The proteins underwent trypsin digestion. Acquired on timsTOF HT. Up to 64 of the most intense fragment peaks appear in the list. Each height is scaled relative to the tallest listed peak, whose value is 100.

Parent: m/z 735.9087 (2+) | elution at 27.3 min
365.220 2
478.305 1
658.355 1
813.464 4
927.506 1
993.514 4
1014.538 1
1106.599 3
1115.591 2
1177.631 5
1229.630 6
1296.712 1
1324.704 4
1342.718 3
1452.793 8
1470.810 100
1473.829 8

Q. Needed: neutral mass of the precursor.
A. 1469.803 Da, i.e. (m/z − 1.00728) × 2.

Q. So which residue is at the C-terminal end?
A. Lysine, K.

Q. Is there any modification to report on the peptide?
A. No.

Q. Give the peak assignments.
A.
365.220 y3 +AFK
478.305 y4 +L
813.464 y7 +PTH
927.506 y8 +N
1014.538 y9 +S
1115.591 y10 +T
1229.630 y11 +N
1342.718 y12 +L
658.355 b6
993.514 b9 +PTH
1106.599 b10 +L
1177.631 b11 +A
1324.704 b12 +F
1296.712 a12
1470.810 precursor

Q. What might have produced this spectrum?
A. KLNTSNPTHLAFK (99%)

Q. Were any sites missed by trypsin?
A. Yes; the enzyme missed 1, after K1.

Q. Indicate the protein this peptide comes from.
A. T9SS C-terminal target domain-containing protein (D1632_09960, A0A3M7LEH2), residues 205 to 217.

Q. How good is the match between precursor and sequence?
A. The m/z should be 735.9068 in theory, so the error is +2.6 ppm.

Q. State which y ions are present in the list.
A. y3, y4, y7, y8, y9, y10, y11 and y12.